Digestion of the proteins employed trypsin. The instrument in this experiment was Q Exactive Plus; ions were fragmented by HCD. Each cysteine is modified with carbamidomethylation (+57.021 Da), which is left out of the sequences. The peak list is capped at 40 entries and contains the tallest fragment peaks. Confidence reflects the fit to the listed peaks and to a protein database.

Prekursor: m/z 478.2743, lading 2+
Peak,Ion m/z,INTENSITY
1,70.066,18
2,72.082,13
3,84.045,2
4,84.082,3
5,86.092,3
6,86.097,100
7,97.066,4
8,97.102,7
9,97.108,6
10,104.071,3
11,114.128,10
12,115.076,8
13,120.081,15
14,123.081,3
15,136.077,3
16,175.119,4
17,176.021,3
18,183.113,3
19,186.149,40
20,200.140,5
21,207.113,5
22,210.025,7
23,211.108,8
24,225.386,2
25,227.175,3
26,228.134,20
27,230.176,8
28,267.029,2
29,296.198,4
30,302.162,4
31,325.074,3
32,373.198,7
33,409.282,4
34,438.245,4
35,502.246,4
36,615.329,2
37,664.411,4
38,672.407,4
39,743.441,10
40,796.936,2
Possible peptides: {"LNLLEAM[+15.9949]K[+8.0142]": "very high"}
Modified residues: oxidation on M7 and a heavy SILAC label on K8 | Backbone bonds with an ion: 5 of 7 | Neutral mass: 954.534 Da | Residues the ladder does not order: L1-N2, M7-K8
Peak assignments: 302.16 [y2], 373.20 [y3], 502.25 [y4], 615.33 [y5], 228.13 [b2], 438.25 [y4-CH4SO], 664.41 [y6-CH4SO], 211.11 [b2-NH3], 200.14 [a2], 227.18 [LL internal], 84.05 [immonium E-H2O], 86.10 [immonium L/I]